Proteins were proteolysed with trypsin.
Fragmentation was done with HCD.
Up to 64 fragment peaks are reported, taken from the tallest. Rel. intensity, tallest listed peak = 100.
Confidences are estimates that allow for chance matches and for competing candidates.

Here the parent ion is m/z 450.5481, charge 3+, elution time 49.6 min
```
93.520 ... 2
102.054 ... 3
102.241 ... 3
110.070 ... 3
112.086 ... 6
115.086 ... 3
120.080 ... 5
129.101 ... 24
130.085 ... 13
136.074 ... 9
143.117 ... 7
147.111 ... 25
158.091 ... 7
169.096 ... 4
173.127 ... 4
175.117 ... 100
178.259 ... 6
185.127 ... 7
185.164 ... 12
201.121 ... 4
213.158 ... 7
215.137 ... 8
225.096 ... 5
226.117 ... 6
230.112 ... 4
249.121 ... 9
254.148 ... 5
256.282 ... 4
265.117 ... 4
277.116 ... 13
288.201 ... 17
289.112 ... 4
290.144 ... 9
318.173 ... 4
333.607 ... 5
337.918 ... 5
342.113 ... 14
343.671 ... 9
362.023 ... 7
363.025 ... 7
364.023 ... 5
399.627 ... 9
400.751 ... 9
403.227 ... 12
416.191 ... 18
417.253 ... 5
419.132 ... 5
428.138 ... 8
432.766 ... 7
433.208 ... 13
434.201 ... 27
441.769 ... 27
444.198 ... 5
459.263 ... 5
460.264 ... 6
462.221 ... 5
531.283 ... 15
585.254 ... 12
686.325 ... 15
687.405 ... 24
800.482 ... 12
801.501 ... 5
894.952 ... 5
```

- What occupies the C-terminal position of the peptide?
  The residue is arginine (R).

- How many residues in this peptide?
  Its length is 11 residues.

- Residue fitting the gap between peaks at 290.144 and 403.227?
  That is a gap of 113.083, so it matches leucine or isoleucine (L/I) (residue mass 113.084).

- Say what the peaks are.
  y(1) 175.117
y(2) 290.144
y(3) 403.227
y(4) 531.283
b(4) 462.221
y(1)-NH3 158.091
immonium E 102.054
immonium R-NH3 112.086

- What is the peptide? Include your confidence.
  KAMMNNEQIDR
Confidence: 0.99

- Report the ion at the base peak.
  The ion observed at m/z 175.117 is y(1). It represents the last residue (R), charge 1+.

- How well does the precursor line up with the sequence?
  That is an error of -0.2 ppm, since the calculated m/z is 450.5482.